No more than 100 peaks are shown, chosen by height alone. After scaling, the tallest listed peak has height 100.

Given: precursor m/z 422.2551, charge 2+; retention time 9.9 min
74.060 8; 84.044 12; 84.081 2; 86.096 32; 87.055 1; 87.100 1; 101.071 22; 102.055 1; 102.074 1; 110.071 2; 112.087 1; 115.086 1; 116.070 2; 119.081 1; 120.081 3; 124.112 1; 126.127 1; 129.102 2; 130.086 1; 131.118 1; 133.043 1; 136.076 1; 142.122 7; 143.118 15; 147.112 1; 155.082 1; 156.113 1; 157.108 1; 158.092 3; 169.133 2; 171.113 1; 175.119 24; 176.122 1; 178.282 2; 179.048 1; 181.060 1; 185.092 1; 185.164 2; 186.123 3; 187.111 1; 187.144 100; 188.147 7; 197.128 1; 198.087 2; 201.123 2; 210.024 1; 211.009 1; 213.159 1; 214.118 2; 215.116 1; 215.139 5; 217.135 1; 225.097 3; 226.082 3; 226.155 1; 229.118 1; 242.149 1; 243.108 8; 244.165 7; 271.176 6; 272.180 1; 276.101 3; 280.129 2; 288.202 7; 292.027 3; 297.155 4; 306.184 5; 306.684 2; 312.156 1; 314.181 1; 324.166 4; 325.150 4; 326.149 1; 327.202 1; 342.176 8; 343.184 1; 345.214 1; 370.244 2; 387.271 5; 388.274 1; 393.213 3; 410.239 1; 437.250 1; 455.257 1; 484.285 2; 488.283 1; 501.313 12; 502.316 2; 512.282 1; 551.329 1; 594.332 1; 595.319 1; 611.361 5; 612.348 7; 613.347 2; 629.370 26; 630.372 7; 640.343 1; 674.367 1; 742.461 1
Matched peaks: y1 +R (175.12), y2 +L (288.20), y3 +V (387.27), y4 +N (501.31), y5 +Q (629.37), y6 +L (742.46), b2 +TL (215.14), y1-H2O (157.11), y1-NH3 (158.09), y2-NH3 (271.18), y3-NH3 (370.24), y4-NH3 (484.29), y5-NH3 (612.35), b2-H2O (197.13), a1 (74.06), a2 (187.14), internal VL-CO (185.16), internal NV-CO (186.12), internal VL (213.16), internal NV (214.12), internal LQ (242.15), internal QN (243.11), internal NVL (327.20), internal QNV (342.18), internal LQNV (455.26), imm Q-NH3 (84.04), imm L/I (86.10), imm N (87.06), imm Q (101.07), imm R-NH3 (112.09), imm L/I isotope (87.10), imm Q isotope (102.07), y1 isotope (176.12), a2 isotope (188.15), y2-NH3 isotope (272.18), y3 isotope (388.27), y4 isotope (502.32), y5-NH3 isotope (613.35), y5 isotope (630.37)
Candidate: TLQNVLR
P(correct): 0.99
Monoisotopic mass: 842.4974 Da | Precursor mass error: -2.1 ppm | Explained intensity: 73% | Protein's organism: Homo sapiens | Peptide ends: one end was not made by the enzyme | Order not shown by the fragments: none

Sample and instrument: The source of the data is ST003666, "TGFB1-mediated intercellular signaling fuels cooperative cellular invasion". The sample originates from Homo sapiens. Sample details: material: conditioned medium; strain: follower subpopulation. Digest: trypsin. The fragmentation method was HCD, and the measurements were made on Thermo Orbitrap Fusion Lumos Tribrid.